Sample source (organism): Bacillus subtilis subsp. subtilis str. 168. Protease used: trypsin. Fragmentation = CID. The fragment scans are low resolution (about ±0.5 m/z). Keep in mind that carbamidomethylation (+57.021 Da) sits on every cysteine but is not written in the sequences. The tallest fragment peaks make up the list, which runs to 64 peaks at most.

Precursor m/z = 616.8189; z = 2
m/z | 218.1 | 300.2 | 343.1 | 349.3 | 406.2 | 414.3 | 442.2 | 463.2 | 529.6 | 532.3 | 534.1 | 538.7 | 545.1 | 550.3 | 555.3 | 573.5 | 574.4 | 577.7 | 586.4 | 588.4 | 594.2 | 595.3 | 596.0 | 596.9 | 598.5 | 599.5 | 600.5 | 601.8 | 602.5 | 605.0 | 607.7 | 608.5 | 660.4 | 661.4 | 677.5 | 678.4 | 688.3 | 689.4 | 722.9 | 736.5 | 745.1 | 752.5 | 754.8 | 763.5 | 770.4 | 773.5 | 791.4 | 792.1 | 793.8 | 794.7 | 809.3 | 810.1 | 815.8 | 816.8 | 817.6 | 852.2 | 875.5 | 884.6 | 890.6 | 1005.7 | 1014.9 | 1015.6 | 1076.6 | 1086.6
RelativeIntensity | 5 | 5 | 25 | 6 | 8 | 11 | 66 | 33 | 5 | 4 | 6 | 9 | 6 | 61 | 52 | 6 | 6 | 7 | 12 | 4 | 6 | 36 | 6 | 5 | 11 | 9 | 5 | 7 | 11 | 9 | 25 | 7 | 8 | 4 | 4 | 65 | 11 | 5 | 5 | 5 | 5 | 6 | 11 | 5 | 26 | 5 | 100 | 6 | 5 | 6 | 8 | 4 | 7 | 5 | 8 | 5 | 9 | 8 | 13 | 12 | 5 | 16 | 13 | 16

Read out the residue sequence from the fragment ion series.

Precursor at m/z 616.8189 and 2+, hence neutral mass 1231.623 Da.

y series, C-terminal residue first, counted from water plus a proton (19.018):
y2 218.1: +199.1 = a gap, perhaps A + K/Q
y3 349.3: +131.2 = M
y4 406.2: +56.9 = G
y5 463.2: +57.0 = G
y6 550.3: +87.1 = S
y7 678.4: +128.1 = K/Q
y8 791.4: +113.0 = L/I
y9 890.6: +99.2 = V
y10 1005.7: +115.1 = D
y11 1076.6: +70.9 = A
Going from the last y ion to the whole peptide (MH+): 156.0 = a gap, perhaps R, or G + V

For the b series, read from the N-terminus and start from a proton (1.007):
b? 343.1: +342.1 = a gap, perhaps R + W
b? 442.2: +99.1 = V
b? 555.3: +113.1 = L/I
b? 770.4: +215.1 = a gap, perhaps K/Q + S, or N + T
b? 884.6: +114.2 = a mass that would fit N, or G + G
b? 1015.6: +131.0 = M
b? 1086.6: +71.0 = A
Between the last b ion and the whole peptide (MH+ - H2O): 128.0 = K/Q

Result: [156.0 Da]ADVL(K/Q)SGGMA(K/Q), incomplete where a mass is shown. L stands for leucine or isoleucine, which have the same mass.

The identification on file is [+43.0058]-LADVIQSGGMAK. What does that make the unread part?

Gap 156.0 -> [+43.0058]-L (156.090)
Calculated mass 1231.623 Da; observed 1231.623 Da.

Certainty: 0.90
Assignments: y2 at 218.1, b3 at 343.1, y3 at 349.3, y4 at 406.2, a4 at 414.3, b4 at 442.2, y5 at 463.2, y6-H2O at 532.3, y11^2 at 538.7, y6 at 550.3, b5 at 555.3, p-H2O^2 at 607.7, y7-H2O at 660.4, y7 at 678.4, b7-H2O at 752.5, b7 at 770.4, y8-H2O at 773.5, y8 at 791.4, b9 at 884.6, y9 at 890.6, y10 at 1005.7, b10 at 1015.6, y11 at 1076.6, b11 at 1086.6